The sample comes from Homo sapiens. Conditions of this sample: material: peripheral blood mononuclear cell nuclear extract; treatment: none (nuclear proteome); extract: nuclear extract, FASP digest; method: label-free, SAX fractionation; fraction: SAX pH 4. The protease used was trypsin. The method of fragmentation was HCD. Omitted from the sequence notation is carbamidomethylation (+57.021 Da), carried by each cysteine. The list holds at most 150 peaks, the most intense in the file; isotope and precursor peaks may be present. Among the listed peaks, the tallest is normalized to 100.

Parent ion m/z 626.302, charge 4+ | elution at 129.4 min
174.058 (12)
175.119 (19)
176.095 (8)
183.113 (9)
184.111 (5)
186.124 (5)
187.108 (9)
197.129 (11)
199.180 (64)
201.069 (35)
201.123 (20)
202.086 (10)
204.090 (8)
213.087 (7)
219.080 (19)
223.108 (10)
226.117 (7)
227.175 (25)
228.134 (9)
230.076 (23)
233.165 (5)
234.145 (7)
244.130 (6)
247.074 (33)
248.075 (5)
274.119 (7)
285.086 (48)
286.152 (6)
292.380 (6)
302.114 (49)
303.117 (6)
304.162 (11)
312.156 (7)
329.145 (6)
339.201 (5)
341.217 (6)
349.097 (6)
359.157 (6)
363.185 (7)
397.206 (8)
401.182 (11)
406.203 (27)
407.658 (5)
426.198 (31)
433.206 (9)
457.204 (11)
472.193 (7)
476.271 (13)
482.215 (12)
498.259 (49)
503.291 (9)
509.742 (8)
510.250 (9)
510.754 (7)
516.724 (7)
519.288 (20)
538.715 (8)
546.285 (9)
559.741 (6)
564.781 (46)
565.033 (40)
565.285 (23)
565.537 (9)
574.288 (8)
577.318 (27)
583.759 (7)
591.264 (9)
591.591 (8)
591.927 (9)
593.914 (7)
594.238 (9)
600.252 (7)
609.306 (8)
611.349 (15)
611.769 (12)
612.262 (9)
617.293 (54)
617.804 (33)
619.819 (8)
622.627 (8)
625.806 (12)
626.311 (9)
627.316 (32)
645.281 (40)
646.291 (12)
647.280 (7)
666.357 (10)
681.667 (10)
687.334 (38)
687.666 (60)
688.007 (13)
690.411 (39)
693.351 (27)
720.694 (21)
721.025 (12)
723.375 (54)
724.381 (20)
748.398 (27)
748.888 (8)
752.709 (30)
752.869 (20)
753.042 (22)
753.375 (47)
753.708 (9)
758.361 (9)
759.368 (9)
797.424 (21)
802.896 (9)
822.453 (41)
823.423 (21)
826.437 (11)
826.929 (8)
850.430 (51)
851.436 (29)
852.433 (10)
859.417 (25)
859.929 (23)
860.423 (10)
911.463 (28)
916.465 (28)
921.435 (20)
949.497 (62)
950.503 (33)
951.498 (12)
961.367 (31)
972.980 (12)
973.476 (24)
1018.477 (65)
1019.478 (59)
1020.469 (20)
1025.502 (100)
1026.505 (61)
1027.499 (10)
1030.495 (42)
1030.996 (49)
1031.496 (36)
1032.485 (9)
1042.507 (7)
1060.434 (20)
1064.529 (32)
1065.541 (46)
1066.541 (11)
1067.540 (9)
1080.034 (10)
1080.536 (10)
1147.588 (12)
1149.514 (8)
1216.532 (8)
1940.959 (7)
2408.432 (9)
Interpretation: MDPVNN[Deamidated]INVDKDKPYLYCFR, low, 60%; MDPVN[Deamidated]NINVDKDKPYLYCFR, very low, 20%; MDPVNNIN[Deamidated]VDKDKPYLYCFR, very low, 15%
Protein's organism: Homo sapiens
Precursor neutral mass: 2501.179 Da
Peak assignments, assuming the first:
y1: 175.119
a2: 219.080
b2: 247.074
b2 13C: 248.075
DPV internal: 312.156
VNN[Deamidated] internal: 329.145
DKD internal: 359.157
DPVN internal: 426.198
NN[Deamidated]IN internal: 457.204
y3: 482.215
y7^2: 509.742
y18^4: 564.781
y18^4 13C: 565.033
y18^4 13C2: 565.285
y18^4 13C3: 565.537
YLYC internal: 600.252
y4: 645.281
y16^3: 687.334
y16^3 13C: 687.666
y16^3 13C2: 688.007
y18^3: 752.709
y11^2: 752.869
y18^3 13C: 753.042
y18^3 13C2: 753.375
y18^3 13C3: 753.708
y5: 758.361
y13^2: 859.417
y6: 921.435
y15^2: 973.476
y7: 1018.477
y7 13C: 1019.478
y16^2: 1030.495
y16^2 13C: 1030.996
y16^2 13C2: 1031.496
y17^2: 1080.034
y17^2 13C: 1080.536